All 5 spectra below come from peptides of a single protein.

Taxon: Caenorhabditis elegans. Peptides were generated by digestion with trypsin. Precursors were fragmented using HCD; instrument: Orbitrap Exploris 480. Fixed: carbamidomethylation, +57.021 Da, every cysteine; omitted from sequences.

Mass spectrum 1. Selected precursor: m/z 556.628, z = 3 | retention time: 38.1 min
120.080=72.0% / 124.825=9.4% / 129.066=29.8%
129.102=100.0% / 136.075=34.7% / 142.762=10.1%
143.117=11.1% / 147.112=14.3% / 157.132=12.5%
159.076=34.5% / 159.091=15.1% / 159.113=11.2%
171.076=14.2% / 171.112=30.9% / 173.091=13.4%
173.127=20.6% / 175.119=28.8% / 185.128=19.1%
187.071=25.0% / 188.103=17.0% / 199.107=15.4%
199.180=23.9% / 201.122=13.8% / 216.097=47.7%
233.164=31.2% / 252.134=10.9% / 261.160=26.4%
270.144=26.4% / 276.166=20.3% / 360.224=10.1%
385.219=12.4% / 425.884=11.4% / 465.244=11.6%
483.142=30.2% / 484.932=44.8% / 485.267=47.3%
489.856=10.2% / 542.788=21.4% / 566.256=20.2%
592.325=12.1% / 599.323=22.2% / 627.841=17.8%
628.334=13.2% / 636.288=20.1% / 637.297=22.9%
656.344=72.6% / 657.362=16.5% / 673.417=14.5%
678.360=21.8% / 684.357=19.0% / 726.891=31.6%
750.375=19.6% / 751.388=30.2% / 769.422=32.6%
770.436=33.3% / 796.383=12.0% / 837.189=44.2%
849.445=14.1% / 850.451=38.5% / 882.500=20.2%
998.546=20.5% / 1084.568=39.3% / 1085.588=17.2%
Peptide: TNPTAVSDLIGSHVTR, probability 99%
Fragment matches:
120.080=72.0% n/a / 124.825=9.4% n/a / 129.066=29.8% n/a
129.102=100.0% n/a / 136.075=34.7% n/a / 142.762=10.1% n/a
143.117=11.1% n/a / 147.112=14.3% n/a / 157.132=12.5% n/a
159.076=34.5% n/a / 159.091=15.1% n/a / 159.113=11.2% n/a
171.076=14.2% n/a / 171.112=30.9% n/a / 173.091=13.4% n/a
173.127=20.6% n/a / 175.119=28.8% y1 / 185.128=19.1% n/a
187.071=25.0% n/a / 188.103=17.0% a2 / 199.107=15.4% n/a
199.180=23.9% n/a / 201.122=13.8% n/a / 216.097=47.7% b2
233.164=31.2% n/a / 252.134=10.9% internal PTA-H2O / 261.160=26.4% n/a
270.144=26.4% internal PTA / 276.166=20.3% y2 / 360.224=10.1% n/a
385.219=12.4% y7(2+) / 425.884=11.4% n/a / 465.244=11.6% n/a
483.142=30.2% n/a / 484.932=44.8% y14(3+) / 485.267=47.3% y14(3+) M+1
489.856=10.2% n/a / 542.788=21.4% y10(2+) / 566.256=20.2% n/a
592.325=12.1% y11(2+) / 599.323=22.2% y5 / 627.841=17.8% y12(2+)
628.334=13.2% n/a / 636.288=20.1% n/a / 637.297=22.9% n/a
656.344=72.6% y6 / 657.362=16.5% n/a / 673.417=14.5% n/a
678.360=21.8% y13(2+) / 684.357=19.0% n/a / 726.891=31.6% y14(2+)
750.375=19.6% n/a / 751.388=30.2% n/a / 769.422=32.6% y7
770.436=33.3% n/a / 796.383=12.0% n/a / 837.189=44.2% n/a
849.445=14.1% n/a / 850.451=38.5% n/a / 882.500=20.2% y8
998.546=20.5% n/a / 1084.568=39.3% y10 / 1085.588=17.2% n/a

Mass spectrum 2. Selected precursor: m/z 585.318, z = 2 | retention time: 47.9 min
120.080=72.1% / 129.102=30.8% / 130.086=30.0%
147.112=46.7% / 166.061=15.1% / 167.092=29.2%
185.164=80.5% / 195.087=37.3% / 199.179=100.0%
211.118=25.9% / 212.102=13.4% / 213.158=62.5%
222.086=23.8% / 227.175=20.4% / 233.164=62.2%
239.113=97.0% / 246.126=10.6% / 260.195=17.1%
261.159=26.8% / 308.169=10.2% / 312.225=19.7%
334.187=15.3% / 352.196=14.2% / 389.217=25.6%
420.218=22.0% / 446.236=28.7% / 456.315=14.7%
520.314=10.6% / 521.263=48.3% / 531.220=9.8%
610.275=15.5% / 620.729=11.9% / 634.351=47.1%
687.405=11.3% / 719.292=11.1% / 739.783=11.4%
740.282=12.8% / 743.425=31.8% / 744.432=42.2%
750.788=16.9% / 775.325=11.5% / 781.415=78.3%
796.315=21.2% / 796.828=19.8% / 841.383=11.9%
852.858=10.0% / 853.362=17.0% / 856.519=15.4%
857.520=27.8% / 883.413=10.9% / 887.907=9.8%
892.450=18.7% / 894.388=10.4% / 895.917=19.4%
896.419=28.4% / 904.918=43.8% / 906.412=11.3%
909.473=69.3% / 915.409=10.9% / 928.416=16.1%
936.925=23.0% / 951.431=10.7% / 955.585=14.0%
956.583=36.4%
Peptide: FLQFLTGSTR, probability 99%
Fragment matches:
120.080=72.1% immonium F / 129.102=30.8% n/a / 130.086=30.0% n/a
147.112=46.7% n/a / 166.061=15.1% n/a / 167.092=29.2% n/a
185.164=80.5% n/a / 195.087=37.3% n/a / 199.179=100.0% n/a
211.118=25.9% n/a / 212.102=13.4% n/a / 213.158=62.5% n/a
222.086=23.8% n/a / 227.175=20.4% n/a / 233.164=62.2% a2
239.113=97.0% n/a / 246.126=10.6% n/a / 260.195=17.1% n/a
261.159=26.8% b2 / 308.169=10.2% n/a / 312.225=19.7% n/a
334.187=15.3% n/a / 352.196=14.2% n/a / 389.217=25.6% b3
420.218=22.0% y4 / 446.236=28.7% y8-H2O(2+) / 456.315=14.7% n/a
520.314=10.6% n/a / 521.263=48.3% y5 / 531.220=9.8% n/a
610.275=15.5% n/a / 620.729=11.9% n/a / 634.351=47.1% y6
687.405=11.3% n/a / 719.292=11.1% n/a / 739.783=11.4% n/a
740.282=12.8% n/a / 743.425=31.8% n/a / 744.432=42.2% n/a
750.788=16.9% n/a / 775.325=11.5% n/a / 781.415=78.3% y7
796.315=21.2% n/a / 796.828=19.8% n/a / 841.383=11.9% n/a
852.858=10.0% n/a / 853.362=17.0% n/a / 856.519=15.4% n/a
857.520=27.8% n/a / 883.413=10.9% n/a / 887.907=9.8% n/a
892.450=18.7% y8-NH3 / 894.388=10.4% n/a / 895.917=19.4% n/a
896.419=28.4% n/a / 904.918=43.8% n/a / 906.412=11.3% n/a
909.473=69.3% y8 / 915.409=10.9% n/a / 928.416=16.1% n/a
936.925=23.0% n/a / 951.431=10.7% n/a / 955.585=14.0% n/a
956.583=36.4% n/a

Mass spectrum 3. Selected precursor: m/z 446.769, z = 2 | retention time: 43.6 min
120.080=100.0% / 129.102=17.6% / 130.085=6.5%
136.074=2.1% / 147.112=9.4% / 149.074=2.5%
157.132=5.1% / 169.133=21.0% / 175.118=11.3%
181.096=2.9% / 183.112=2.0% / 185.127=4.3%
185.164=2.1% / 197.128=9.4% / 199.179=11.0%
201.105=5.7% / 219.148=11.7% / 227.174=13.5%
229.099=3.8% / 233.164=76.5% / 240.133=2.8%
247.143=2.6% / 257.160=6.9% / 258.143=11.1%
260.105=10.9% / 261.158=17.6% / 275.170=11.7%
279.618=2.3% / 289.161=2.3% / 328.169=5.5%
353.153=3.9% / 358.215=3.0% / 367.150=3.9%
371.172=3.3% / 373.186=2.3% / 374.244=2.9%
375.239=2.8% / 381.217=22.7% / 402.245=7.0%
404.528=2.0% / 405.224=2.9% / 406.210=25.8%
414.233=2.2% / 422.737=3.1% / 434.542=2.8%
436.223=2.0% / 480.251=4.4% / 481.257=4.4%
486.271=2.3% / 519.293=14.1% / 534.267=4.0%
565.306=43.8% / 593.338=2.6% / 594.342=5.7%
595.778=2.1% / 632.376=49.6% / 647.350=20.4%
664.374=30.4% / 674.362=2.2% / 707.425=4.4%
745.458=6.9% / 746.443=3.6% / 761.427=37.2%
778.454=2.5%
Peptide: FILIMQK, probability 99%
Fragment matches:
120.080=100.0% immonium F / 129.102=17.6% y1-H2O / 130.085=6.5% y1-NH3
136.074=2.1% n/a / 147.112=9.4% y1 / 149.074=2.5% n/a
157.132=5.1% n/a / 169.133=21.0% n/a / 175.118=11.3% n/a
181.096=2.9% n/a / 183.112=2.0% n/a / 185.127=4.3% n/a
185.164=2.1% n/a / 197.128=9.4% n/a / 199.179=11.0% internal IL-CO
201.105=5.7% n/a / 219.148=11.7% n/a / 227.174=13.5% internal IL
229.099=3.8% n/a / 233.164=76.5% a2 / 240.133=2.8% n/a
247.143=2.6% n/a / 257.160=6.9% y2-H2O / 258.143=11.1% y2-NH3
260.105=10.9% internal MQ / 261.158=17.6% b2 / 275.170=11.7% y2
279.618=2.3% n/a / 289.161=2.3% n/a / 328.169=5.5% n/a
353.153=3.9% n/a / 358.215=3.0% internal LIM / 367.150=3.9% n/a
371.172=3.3% n/a / 373.186=2.3% internal IMQ / 374.244=2.9% b3
375.239=2.8% n/a / 381.217=22.7% n/a / 402.245=7.0% n/a
404.528=2.0% n/a / 405.224=2.9% n/a / 406.210=25.8% y3
414.233=2.2% n/a / 422.737=3.1% n/a / 434.542=2.8% n/a
436.223=2.0% n/a / 480.251=4.4% n/a / 481.257=4.4% n/a
486.271=2.3% internal LIMQ / 519.293=14.1% y4 / 534.267=4.0% n/a
565.306=43.8% n/a / 593.338=2.6% n/a / 594.342=5.7% n/a
595.778=2.1% n/a / 632.376=49.6% y5 / 647.350=20.4% n/a
664.374=30.4% n/a / 674.362=2.2% n/a / 707.425=4.4% n/a
745.458=6.9% y6 / 746.443=3.6% n/a / 761.427=37.2% n/a
778.454=2.5% n/a

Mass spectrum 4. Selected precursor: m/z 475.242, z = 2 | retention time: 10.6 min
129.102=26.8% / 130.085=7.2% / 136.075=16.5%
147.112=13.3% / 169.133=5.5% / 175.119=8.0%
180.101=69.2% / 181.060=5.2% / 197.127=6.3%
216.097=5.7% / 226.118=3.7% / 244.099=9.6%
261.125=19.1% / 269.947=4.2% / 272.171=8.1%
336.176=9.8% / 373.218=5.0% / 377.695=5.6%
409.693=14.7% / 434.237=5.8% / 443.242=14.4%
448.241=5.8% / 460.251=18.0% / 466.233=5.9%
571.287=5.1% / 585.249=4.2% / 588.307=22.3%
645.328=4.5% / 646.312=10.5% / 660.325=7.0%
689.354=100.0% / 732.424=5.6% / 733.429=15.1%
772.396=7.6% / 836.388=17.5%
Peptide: IM(ox)TQSTPR, probability 99%
Fragment matches:
129.102=26.8% n/a / 130.085=7.2% n/a / 136.075=16.5% n/a
147.112=13.3% n/a / 169.133=5.5% n/a / 175.119=8.0% y1
180.101=69.2% n/a / 181.060=5.2% n/a / 197.127=6.3% b2-CH4SO
216.097=5.7% internal QS / 226.118=3.7% n/a / 244.099=9.6% n/a
261.125=19.1% b2 / 269.947=4.2% n/a / 272.171=8.1% y2
336.176=9.8% y6-H2O(2+) / 373.218=5.0% y3 / 377.695=5.6% n/a
409.693=14.7% y7-H2O(2+) / 434.237=5.8% n/a / 443.242=14.4% prec-CH4SO(2+)
448.241=5.8% n/a / 460.251=18.0% y4 / 466.233=5.9% prec-H2O(2+)
571.287=5.1% n/a / 585.249=4.2% n/a / 588.307=22.3% y5
645.328=4.5% n/a / 646.312=10.5% n/a / 660.325=7.0% n/a
689.354=100.0% y6 / 732.424=5.6% n/a / 733.429=15.1% n/a
772.396=7.6% y7-CH4SO / 836.388=17.5% y7

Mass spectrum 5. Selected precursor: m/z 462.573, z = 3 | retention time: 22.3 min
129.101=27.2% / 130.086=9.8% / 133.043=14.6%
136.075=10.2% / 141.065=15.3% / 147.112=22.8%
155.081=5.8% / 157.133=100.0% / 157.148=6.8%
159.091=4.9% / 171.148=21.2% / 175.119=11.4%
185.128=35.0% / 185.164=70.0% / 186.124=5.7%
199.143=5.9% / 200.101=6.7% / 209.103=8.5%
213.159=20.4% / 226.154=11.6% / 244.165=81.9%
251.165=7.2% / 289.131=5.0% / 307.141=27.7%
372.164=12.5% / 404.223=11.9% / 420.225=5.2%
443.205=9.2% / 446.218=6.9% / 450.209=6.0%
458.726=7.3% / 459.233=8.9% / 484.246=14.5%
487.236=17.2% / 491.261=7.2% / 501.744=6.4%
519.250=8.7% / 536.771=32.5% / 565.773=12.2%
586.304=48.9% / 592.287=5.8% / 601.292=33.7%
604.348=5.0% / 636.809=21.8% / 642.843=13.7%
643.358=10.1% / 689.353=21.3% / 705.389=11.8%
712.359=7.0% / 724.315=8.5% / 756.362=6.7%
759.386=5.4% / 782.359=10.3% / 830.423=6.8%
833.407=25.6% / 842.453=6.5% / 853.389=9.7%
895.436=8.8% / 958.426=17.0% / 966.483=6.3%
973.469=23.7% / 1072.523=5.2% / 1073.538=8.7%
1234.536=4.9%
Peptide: IAAGACHTIAICK, probability 99%
Fragment matches:
129.101=27.2% y1-H2O / 130.086=9.8% y1-NH3 / 133.043=14.6% immonium C(cam)
136.075=10.2% n/a / 141.065=15.3% n/a / 147.112=22.8% y1
155.081=5.8% n/a / 157.133=100.0% a2 / 157.148=6.8% n/a
159.091=4.9% n/a / 171.148=21.2% n/a / 175.119=11.4% n/a
185.128=35.0% b2 / 185.164=70.0% n/a / 186.124=5.7% n/a
199.143=5.9% n/a / 200.101=6.7% internal AAG / 209.103=8.5% n/a
213.159=20.4% n/a / 226.154=11.6% n/a / 244.165=81.9% n/a
251.165=7.2% n/a / 289.131=5.0% y2-H2O / 307.141=27.7% y2
372.164=12.5% n/a / 404.223=11.9% n/a / 420.225=5.2% y3
443.205=9.2% n/a / 446.218=6.9% n/a / 450.209=6.0% n/a
458.726=7.3% n/a / 459.233=8.9% n/a / 484.246=14.5% n/a
487.236=17.2% n/a / 491.261=7.2% y4 / 501.744=6.4% y8(2+)
519.250=8.7% n/a / 536.771=32.5% n/a / 565.773=12.2% y10(2+)
586.304=48.9% n/a / 592.287=5.8% y11-H2O(2+) / 601.292=33.7% y11(2+)
604.348=5.0% y5 / 636.809=21.8% y12(2+) / 642.843=13.7% n/a
643.358=10.1% n/a / 689.353=21.3% n/a / 705.389=11.8% y6
712.359=7.0% n/a / 724.315=8.5% n/a / 756.362=6.7% n/a
759.386=5.4% n/a / 782.359=10.3% b8 / 830.423=6.8% n/a
833.407=25.6% n/a / 842.453=6.5% y7 / 853.389=9.7% n/a
895.436=8.8% b9 / 958.426=17.0% n/a / 966.483=6.3% b10
973.469=23.7% n/a / 1072.523=5.2% n/a / 1073.538=8.7% n/a
1234.536=4.9% n/a

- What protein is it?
  HECT domain-containing protein (herc-1, Q9BL11).

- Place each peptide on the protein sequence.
  TNPTAVSDLIGSHVTR (284-299), IAAGACHTIAICK (300-312), IMTQSTPR (331-338), FILIMQK (566-572), FLQFLTGSTR (951-960).

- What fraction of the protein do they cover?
  That is 54 of 1019 residues, so 5%.